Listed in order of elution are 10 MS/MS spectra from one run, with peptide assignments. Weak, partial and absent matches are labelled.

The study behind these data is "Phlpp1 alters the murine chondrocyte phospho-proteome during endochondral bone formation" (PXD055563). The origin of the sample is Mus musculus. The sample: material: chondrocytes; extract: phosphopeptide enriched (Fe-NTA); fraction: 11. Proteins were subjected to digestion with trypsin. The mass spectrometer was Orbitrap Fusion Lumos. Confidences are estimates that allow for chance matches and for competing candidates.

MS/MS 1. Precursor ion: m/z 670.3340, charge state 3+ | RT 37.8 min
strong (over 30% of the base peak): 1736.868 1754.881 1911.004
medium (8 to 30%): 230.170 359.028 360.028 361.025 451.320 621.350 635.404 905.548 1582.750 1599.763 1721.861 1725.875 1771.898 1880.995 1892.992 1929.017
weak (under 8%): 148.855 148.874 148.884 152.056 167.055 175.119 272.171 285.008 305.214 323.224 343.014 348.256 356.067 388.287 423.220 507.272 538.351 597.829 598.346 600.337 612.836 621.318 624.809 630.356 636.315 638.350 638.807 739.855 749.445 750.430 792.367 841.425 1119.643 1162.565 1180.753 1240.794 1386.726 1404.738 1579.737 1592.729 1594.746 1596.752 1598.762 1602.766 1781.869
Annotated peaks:
635.40  y3
905.55  y5
451.32  y1
305.21  cleaved tag
507.27  b2
1404.74  y10-98
636.32  b3
1162.57  b8-98
749.45  y4
792.37  b5-98
638.35  y9-98^2
1119.64  y7
638.81  b9-98^2
538.35  y2
Candidate: (tmtpro)-SDESS(ph)VDRNPSK(tmtpro) (confidence 0.50); else (tmtpro)-SDES(ph)SVDRNPSK(tmtpro) (confidence 0.35)
The site of the modification is ambiguous.

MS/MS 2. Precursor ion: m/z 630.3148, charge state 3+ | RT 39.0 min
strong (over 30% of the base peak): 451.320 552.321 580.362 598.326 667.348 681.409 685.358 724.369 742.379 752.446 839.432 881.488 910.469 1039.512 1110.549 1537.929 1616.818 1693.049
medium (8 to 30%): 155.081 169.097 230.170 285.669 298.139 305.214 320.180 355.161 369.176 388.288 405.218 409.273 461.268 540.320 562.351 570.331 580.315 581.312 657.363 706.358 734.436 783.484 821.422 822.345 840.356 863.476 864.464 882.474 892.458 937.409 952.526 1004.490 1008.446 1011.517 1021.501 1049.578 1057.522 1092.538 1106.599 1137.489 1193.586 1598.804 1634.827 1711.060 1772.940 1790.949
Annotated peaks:
681.41  y3
742.38  b5-98
752.45  y4
451.32  y1
1039.51  b8-98
580.36  y2
598.33  b3-98
910.47  b7-98
839.43  b6-98
881.49  y5
685.36  b4-98
1110.55  b9-98
305.21  cleaved tag
952.53  y6
1049.58  y7
461.27  b2-98
840.36  b5
298.14  internal PAE
1137.49  b8
863.48  y5-18
822.35  b5-18
169.10  internal PA
1008.45  b7
1106.60  y8
734.44  y4-18
562.35  y2-18
864.46  y5-17
937.41  b6
155.08  internal GP
369.18  internal PAEA
355.16  internal GPAE
Candidate: (tmtpro)-SS(ph)HSGPAEATEK(tmtpro) (confidence 0.75); else (tmtpro)-S(ph)SHSGPAEATEK(tmtpro) (confidence 0.25)
The site of the modification is ambiguous.
Protein: C-type mannose receptor 2 (Mrc2, Q64449) | Protein's organism: Mus musculus

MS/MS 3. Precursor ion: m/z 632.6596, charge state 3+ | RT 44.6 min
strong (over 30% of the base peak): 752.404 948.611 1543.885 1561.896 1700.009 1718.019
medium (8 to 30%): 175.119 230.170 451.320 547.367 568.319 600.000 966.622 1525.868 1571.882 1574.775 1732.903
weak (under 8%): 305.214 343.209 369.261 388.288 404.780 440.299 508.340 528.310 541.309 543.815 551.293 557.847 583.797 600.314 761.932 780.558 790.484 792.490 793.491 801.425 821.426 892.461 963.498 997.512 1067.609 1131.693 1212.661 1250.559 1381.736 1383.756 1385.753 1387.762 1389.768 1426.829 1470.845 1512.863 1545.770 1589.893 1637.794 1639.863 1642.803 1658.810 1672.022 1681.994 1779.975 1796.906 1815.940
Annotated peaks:
752.40  y7-98
948.61  b4-98
568.32  y5-98
175.12  y1
600.00  p-98^3
1212.66  b6-18
305.21  cleaved tag
369.26  b1^2
404.78  b2^2
440.30  b3^2
780.56  a2
343.21  y3-98
Candidate: (tmtpro)-K(tmtpro)AAS(ph)PSPQS(ph)VR (confidence 0.70); else (tmtpro)-K(tmtpro)AAS(ph)PS(ph)PQSVR (confidence 0.20); else (tmtpro)-K(tmtpro)AASPS(ph)PQS(ph)VR (confidence 0.05)
The site of the modification is ambiguous.
Protein: Serine/arginine repetitive matrix protein 1 (Srrm1, E9QKA4) | Protein's organism: Mus musculus

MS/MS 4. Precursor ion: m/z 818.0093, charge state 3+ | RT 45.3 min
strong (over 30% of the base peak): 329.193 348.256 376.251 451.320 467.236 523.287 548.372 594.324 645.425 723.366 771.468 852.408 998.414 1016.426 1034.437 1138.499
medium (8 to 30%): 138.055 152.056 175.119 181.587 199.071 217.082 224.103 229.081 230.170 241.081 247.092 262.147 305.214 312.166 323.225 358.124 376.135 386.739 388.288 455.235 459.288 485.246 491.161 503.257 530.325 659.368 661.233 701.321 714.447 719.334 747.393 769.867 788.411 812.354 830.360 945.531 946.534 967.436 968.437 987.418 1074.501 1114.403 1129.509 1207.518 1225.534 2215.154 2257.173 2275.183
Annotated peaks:
1016.43  y10-98
329.19  y3
723.37  b4
523.29  b2
594.32  b3
376.25  b1
852.41  b5
1138.50  b8
348.26  a1
1114.40  y10
659.37  b4-64
485.25  y5-98
175.12  y1
305.21  cleaved tag
1207.52  b9-18
830.36  y8-98
1074.50  b8-64
459.29  b2-64
701.32  y7-98
1129.51  y11-98
312.17  y3-17
788.41  b5-64
1225.53  b9
530.33  b3-64
967.44  b6
Candidate: (tmtpro)-AM(ox)AEEDNGSIGEETDSS(ph)PGR (confidence 0.50); else (tmtpro)-AM(ox)AEEDNGSIGEET(ph)DSSPGR (confidence 0.30); else (tmtpro)-AM(ox)AEEDNGSIGEETDS(ph)SPGR (confidence 0.15)
The site of the modification is ambiguous.
Protein: Stromal interaction molecule 1 (Stim1, P70302) | Protein's organism: Mus musculus

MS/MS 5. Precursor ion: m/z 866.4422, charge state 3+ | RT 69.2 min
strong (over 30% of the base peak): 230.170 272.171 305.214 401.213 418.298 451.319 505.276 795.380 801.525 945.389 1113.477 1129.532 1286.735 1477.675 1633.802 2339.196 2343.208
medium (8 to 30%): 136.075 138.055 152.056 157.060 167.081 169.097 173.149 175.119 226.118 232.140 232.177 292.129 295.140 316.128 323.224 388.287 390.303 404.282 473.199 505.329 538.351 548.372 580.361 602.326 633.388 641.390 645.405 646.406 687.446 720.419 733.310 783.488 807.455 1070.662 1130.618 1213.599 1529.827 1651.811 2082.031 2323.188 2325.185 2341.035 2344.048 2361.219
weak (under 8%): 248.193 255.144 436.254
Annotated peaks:
801.53  y4
451.32  y1
305.21  cleaved tag
1286.74  y9-98
418.30  b1
136.08  Y immonium
1070.66  y7-98
390.30  a1
633.39  b3
807.46  b5
505.33  b2
2082.03  y16-98
1213.60  b8
1529.83  y11-98
687.45  y3-17
720.42  b4
Candidate: (tmtpro)-LSQSSYQDSESLS(ph)PPRK(tmtpro) (confidence 0.90); else (tmtpro)-LSQSSYQDSES(ph)LSPPRK(tmtpro) (confidence 0.05)
The site of the modification is ambiguous.
Theoretical neutral mass: 2596.3031 Da | Mass error: +0.6 ppm | Protein: Lamina-associated polypeptide 2, isoforms alpha/zeta (Tmpo, Q61033) | Protein's organism: Mus musculus

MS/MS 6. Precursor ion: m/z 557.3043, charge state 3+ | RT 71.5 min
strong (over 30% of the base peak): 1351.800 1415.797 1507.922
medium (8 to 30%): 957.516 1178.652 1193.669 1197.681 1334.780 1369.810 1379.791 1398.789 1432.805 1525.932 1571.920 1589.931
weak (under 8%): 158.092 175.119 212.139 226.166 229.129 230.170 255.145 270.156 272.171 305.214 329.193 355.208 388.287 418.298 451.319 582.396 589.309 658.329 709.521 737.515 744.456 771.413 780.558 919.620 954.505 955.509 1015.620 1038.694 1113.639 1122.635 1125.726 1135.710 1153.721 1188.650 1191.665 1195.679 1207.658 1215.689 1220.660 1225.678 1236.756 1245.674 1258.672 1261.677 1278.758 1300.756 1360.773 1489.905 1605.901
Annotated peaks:
272.17  y2
255.15  y2-17
1153.72  b5-98
305.21  cleaved tag
737.52  b1
175.12  y1
919.62  b3-18
709.52  a1
1300.76  b6-98
355.21  y3-64
158.09  y1-17
Candidate: (tmtpro)-K(tmtpro)LSFS(ph)M(ox)PR (confidence 0.50); else (tmtpro)-K(tmtpro)LS(ph)FSM(ox)PR (confidence 0.40)
The site of the modification is ambiguous.
Protein: AHNAK nucleoprotein 2 (Ahnak2, A0A7N9VR94) | Protein's organism: Mus musculus

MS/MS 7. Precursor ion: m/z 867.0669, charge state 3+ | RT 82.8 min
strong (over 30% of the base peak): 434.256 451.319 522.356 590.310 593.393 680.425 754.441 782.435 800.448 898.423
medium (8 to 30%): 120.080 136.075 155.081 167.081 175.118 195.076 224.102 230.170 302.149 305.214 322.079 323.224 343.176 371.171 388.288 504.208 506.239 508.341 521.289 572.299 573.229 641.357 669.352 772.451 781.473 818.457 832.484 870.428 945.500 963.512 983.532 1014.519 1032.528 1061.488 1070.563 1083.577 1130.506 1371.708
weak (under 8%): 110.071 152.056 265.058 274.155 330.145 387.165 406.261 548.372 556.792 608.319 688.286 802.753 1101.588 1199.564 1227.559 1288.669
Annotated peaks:
451.32  y1
522.36  y2
590.31  b3-98
680.43  y4
593.39  y3
434.26  b1
898.42  b5
800.45  b5-98
1130.51  b7-98
1070.56  y8
305.21  cleaved tag
870.43  a5
781.47  y5
1061.49  b6
983.53  y7
302.15  internal PGF
120.08  F immonium
136.08  Y immonium
963.51  b6-98
521.29  b2
155.08  internal PG
1371.71  y11
504.21  internal PGFSD
322.08  internal S(ph)PG
265.06  internal S(ph)P
688.29  b3
1227.56  b8-98
406.26  a1
Candidate: (tmtpro)-ESS(ph)PLYS(ph)PGFSDSTSAAK(tmtpro) (confidence 0.98)
Theoretical neutral mass: 2598.1789 Da | Mass error: -0.0 ppm | Protein: Microtubule-associated protein 1B (Map1b, P14873) | Protein's organism: Mus musculus

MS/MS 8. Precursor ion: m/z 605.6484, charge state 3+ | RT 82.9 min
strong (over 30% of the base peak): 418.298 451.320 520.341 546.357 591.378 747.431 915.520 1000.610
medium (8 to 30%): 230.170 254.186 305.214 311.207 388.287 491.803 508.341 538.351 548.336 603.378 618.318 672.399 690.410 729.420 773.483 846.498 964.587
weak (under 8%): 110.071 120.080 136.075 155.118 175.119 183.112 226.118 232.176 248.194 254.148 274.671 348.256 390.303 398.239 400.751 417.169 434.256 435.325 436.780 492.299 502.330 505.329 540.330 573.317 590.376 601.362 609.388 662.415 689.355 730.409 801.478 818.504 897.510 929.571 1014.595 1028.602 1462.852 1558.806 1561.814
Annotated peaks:
591.38  y3-98
747.43  b5
520.34  y2-98
451.32  y1
915.52  b7-98
418.30  b1
546.36  b2
690.41  b4
603.38  b3
729.42  b5-18
305.21  cleaved tag
618.32  y2
846.50  b6
672.40  b4-18
390.30  a1
662.42  a4
818.50  a6
730.41  b5-17
689.36  y3
1028.60  b8-98
Candidate: (tmtpro)-LQGSGVS(ph)LAS(ph)K(tmtpro) (confidence 0.99)
Theoretical neutral mass: 1813.9237 Da | Mass error: -0.2 ppm | Protein: AHNAK nucleoprotein (Ahnak, E9Q616) | Protein's organism: Mus musculus

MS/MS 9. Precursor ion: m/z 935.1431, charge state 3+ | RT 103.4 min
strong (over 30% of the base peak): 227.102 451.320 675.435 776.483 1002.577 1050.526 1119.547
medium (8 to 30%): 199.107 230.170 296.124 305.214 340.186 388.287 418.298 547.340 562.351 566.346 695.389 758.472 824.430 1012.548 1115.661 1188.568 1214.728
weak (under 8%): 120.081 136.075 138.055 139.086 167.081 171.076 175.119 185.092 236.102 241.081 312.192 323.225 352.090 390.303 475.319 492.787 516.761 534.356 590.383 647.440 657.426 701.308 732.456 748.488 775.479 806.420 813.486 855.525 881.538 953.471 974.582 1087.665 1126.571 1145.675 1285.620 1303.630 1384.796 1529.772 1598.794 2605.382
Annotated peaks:
776.48  b5
1002.58  b7
1050.53  y6
451.32  y1
227.10  internal PE
1119.55  y7-98
675.44  b4
758.47  b5-18
566.35  y2
824.43  y4
562.35  b3
695.39  y3
418.30  b1
1115.66  b8
305.21  cleaved tag
199.11  internal TP
340.19  internal PEI
1214.73  b9
167.08  internal PS-18
352.09  internal PSS(ph)
748.49  a5
701.31  y9^2
390.30  a1
647.44  a4
806.42  y4-18
953.47  y5
657.43  b4-18
855.53  b6-18
1303.63  y9-98
534.36  a3
475.32  b2
974.58  a7
312.19  internal LTP
1087.67  a8
185.09  internal PS
516.76  y6-18^2
1384.80  b11-18
Candidate: (tmtpro)-LGSLTPEIVSTPSS(ph)PEEEDK(tmtpro) (confidence 0.80); else (tmtpro)-LGSLTPEIVSTPS(ph)SPEEEDK(tmtpro) (confidence 0.20)
The site of the modification is ambiguous.
Protein: UBX domain-containing protein 2B (Ubxn2b, Q0KL01) | Protein's organism: Mus musculus

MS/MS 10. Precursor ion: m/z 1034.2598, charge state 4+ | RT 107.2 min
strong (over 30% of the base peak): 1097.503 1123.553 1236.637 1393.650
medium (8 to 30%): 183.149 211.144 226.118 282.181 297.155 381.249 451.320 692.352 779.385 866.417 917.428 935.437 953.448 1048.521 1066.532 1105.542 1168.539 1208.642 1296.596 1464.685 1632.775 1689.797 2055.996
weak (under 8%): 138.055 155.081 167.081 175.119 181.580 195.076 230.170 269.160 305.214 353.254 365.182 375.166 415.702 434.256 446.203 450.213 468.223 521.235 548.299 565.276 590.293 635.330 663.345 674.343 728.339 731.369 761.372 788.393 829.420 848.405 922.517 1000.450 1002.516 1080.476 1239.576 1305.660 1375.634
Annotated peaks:
1393.65  y14
1097.50  y10
1123.55  b9
1236.64  b10
282.18  internal PIA
953.45  b7
935.44  b7-18
2056.00  y22
226.12  internal AGP
779.39  b5
1168.54  y11
1689.80  y18
183.15  internal IP-28
1464.69  y15
692.35  b4
211.14  internal IP
1066.53  b8
1632.78  y17
1208.64  a10
297.16  internal AGPA
866.42  b6
381.25  internal IGIP
1105.54  b9-18
1296.60  y13
1048.52  b8-18
674.34  b4-18
1000.45  y9
728.34  y6
434.26  b1
155.08  internal GP
305.21  cleaved tag
848.41  b6-18
1375.63  y14-18
565.28  y5
1080.48  y10-17
175.12  y1
635.33  b3
548.30  b2
1239.58  y12
761.37  b5-18
Candidate: (tmtpro)-ENSGSSSIGIPIAVPTPS(ph)PPTAGPAAPGAAPGSQYGTMTR (confidence 0.60); else (tmtpro)-ENSGSSSIGIPIAVPT(ph)PSPPTAGPAAPGAAPGSQYGTMTR (confidence 0.35)
The site of the modification is ambiguous.